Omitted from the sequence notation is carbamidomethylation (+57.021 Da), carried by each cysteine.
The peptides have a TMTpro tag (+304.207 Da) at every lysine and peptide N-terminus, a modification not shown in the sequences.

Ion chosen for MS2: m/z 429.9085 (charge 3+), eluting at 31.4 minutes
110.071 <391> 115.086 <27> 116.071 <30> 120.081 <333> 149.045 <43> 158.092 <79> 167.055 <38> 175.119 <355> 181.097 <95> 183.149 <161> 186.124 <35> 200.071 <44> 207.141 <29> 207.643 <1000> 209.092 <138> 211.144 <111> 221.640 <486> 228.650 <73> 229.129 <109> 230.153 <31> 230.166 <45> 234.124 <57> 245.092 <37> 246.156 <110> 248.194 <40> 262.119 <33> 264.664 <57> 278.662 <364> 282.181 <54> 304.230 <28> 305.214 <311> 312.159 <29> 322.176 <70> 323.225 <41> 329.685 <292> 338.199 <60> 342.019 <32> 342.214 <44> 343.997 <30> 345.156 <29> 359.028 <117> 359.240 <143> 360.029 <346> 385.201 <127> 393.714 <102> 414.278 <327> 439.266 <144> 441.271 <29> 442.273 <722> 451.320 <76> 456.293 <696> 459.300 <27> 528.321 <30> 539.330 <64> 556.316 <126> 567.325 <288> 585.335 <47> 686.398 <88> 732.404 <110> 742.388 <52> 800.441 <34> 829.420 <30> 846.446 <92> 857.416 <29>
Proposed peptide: HNFT[Formyl]PLAR (90%)
Formula: C52[13C]7H91N15[15N]2O15 | Monoisotopic mass: 1286.7056 Da | Precursor mass error: -1.5 ppm | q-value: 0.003 | Protein: 3-ketoacyl-CoA thiolase, mitochondrial (Acaa2, Q8BWT1) | Position in protein: 271-278 | Taxon: Mus musculus | Observed mass: 1286.704 Da | Order not shown by the fragments: none
Matched peaks:
110.071 <391> [immonium H] 115.086 <27> [?] 116.071 <30> [?] 120.081 <333> [immonium F] 149.045 <43> [?] 158.092 <79> [y1-17] 167.055 <38> [?] 175.119 <355> [y1] 181.097 <95> [?] 183.149 <161> [internal-PL-28] 186.124 <35> [?] 200.071 <44> [?] 207.141 <29> [?] 207.643 <1000> [?] 209.092 <138> [?] 211.144 <111> [internal-PL] 221.640 <486> [b1^2] 228.650 <73> [y4^2] 229.129 <109> [y2-17] 230.153 <31> [?] 230.166 <45> [?] 234.124 <57> [internal-NF-28] 245.092 <37> [?] 246.156 <110> [y2] 248.194 <40> [?] 262.119 <33> [internal-NF] 264.664 <57> [?] 278.662 <364> [b2^2] 282.181 <54> [internal-PLA] 304.230 <28> [?] 305.214 <311> [intact tag] 312.159 <29> [?] 322.176 <70> [?] 323.225 <41> [?] 329.685 <292> [?] 338.199 <60> [?] 342.019 <32> [?] 342.214 <44> [y3-17] 343.997 <30> [?] 345.156 <29> [?] 359.028 <117> [?] 359.240 <143> [y3] 360.029 <346> [?] 385.201 <127> [?] 393.714 <102> [?] 414.278 <327> [a1] 439.266 <144> [y4-17] 441.271 <29> [?] 442.273 <722> [b1] 451.320 <76> [?] 456.293 <696> [y4] 459.300 <27> [?] 528.321 <30> [a2] 539.330 <64> [?] 556.316 <126> [b2] 567.325 <288> [y5-18] 585.335 <47> [y5] 686.398 <88> [?] 732.404 <110> [y6] 742.388 <52> [?] 800.441 <34> [?] 829.420 <30> [y7-17] 846.446 <92> [y7] 857.416 <29> [?]

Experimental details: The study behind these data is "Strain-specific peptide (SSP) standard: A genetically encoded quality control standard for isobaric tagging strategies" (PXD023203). Taxon: Mus musculus. Conditions of this sample: material: liver; mixed channels: liver from 8 mouse strains (129S1/SvImJ, A/J, C57BL/6J, CAST/EiJ, NOD/ShiLtJ, NZO/HlLtJ, PWK/PhJ, WSB/EiJ). Digestion of the proteins employed trypsin. These are HCD spectra acquired on Orbitrap Eclipse.